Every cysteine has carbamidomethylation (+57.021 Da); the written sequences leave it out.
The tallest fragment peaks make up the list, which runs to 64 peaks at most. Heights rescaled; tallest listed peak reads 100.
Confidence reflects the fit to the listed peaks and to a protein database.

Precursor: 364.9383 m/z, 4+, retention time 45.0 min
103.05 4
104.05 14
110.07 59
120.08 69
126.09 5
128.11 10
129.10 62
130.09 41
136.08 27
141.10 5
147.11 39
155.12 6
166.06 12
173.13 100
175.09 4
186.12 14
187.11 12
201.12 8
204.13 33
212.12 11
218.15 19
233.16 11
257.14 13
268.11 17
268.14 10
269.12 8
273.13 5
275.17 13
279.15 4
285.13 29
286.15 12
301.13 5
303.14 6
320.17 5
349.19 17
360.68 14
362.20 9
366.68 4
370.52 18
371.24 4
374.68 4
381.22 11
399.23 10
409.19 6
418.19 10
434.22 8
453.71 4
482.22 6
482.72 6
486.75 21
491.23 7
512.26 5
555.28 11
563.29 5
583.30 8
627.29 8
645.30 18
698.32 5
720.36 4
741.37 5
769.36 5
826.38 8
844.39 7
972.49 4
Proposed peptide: SLFHYRQYSAGK
Conf.: 99%
Elemental formula: C67H97N19O18
Precursor mass error: -1.2 ppm
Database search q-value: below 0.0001
Source protein: Carbamoyl-phosphate synthase [ammonia], mitochondrial (Cps1, Q8C196)
Protein positions: 1487-1498
Order not fixed by the main ion series: S1-L2, Y5-Y8
Peak identities: {"Imm-H": 110.07, "Imm-F": 120.08, "y1-H2O+": 129.10, "y1-NH3+": 130.09, "Imm-Y": 136.08, "y1+": 147.11, "a2+": 173.13, "y2-H2O+": 186.12, "y2-NH3+": 187.11, "b2+": 201.12, "y2+": 204.13, "int FH-CO": 257.14, "int HY-CO": 273.13, "y3+": 275.17, "int FH": 285.13, "int HY": 301.13, "int YR": 320.17, "prec-NH3++++": 360.68, "y4+": 362.20, "y9+++": 370.52, "y8++": 486.75, "y9++": 555.28, "y8+": 972.49}
Likely co-fragmented peptide: ERLMDVMAK, charge 3, m/z 364.86; its peaks: y2+ 218.15, b2+ 286.15, y3+ 349.19, b3+ 399.23, y5+ 563.29, b5+ 645.30

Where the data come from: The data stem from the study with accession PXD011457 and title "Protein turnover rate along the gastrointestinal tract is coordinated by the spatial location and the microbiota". Origin (species): Mus musculus. Sample conditions: fraction: SAX fraction pH 11. Protease: trypsin. Precursors were fragmented using HCD.